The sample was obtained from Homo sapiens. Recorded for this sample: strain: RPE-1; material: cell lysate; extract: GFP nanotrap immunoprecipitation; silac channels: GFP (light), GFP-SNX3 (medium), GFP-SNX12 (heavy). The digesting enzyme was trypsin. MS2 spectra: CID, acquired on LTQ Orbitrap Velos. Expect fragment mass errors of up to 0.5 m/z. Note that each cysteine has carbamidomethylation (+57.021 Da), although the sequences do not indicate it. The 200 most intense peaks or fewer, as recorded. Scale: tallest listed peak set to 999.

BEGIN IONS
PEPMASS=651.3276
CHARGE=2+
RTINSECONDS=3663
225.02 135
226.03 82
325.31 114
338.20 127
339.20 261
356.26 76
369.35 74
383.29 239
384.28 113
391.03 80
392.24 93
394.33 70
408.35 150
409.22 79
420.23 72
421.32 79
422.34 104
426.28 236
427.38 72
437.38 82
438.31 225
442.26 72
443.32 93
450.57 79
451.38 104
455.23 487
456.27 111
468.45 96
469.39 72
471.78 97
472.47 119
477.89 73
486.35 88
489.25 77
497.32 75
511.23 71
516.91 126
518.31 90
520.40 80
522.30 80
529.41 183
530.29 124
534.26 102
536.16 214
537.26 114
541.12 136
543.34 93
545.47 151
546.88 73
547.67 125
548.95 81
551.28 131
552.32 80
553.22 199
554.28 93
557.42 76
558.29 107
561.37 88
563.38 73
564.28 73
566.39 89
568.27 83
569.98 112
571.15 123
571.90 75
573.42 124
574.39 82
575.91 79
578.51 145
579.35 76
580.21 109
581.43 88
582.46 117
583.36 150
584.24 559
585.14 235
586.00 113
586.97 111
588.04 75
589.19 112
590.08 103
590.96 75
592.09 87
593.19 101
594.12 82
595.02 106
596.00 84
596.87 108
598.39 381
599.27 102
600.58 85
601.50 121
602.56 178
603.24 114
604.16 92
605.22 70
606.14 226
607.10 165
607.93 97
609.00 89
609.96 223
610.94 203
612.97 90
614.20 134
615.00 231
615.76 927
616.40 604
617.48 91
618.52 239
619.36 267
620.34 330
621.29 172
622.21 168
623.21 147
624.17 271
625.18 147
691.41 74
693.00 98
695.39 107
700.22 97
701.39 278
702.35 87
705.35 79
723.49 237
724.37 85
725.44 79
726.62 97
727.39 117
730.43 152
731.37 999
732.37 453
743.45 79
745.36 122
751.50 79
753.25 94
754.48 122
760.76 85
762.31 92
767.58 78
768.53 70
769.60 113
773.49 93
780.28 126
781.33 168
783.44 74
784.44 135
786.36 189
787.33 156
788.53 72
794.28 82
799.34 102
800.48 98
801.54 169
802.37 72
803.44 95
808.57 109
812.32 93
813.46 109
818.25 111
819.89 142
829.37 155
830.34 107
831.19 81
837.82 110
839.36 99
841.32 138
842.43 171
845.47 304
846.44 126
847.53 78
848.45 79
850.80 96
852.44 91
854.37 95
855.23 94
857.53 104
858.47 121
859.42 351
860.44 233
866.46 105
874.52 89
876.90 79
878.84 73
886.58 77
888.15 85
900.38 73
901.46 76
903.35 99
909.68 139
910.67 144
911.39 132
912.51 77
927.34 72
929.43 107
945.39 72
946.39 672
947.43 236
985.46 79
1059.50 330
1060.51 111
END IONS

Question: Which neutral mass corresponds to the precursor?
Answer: The neutral mass is 1300.641 Da, from (m/z − 1.00728) × 2.

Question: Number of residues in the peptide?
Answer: The peptide is 11 residues long.

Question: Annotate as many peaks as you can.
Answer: [(731.37, "y(6)"), (946.39, "y(8)"), (584.24, "y(5)"), (455.23, "y(4)"), (732.37, "y(6) M+1"), (859.42, "y(7)"), (1059.50, "y(9)"), (947.43, "y(8) M+1"), (585.14, "y(5) M+1"), (860.44, "y(7) M+1"), (553.22, "b(5)-H2O"), (829.37, "b(7)-H2O"), (225.02, "b(2)-H2O"), (338.20, "b(3)-H2O"), (571.15, "b(5)"), (1060.51, "y(9) M+1"), (456.27, "y(4) M+1"), (554.28, "b(5)-H2O M+1"), (901.46, "b(8)-NH3"), (356.26, "b(3)"), (900.38, "b(8)-H2O")]

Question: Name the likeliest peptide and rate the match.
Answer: QNLSQFEAQAR[Label:13C(6)15N(4)]
Confidence: 0.99

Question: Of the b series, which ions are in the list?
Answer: b3 and b5.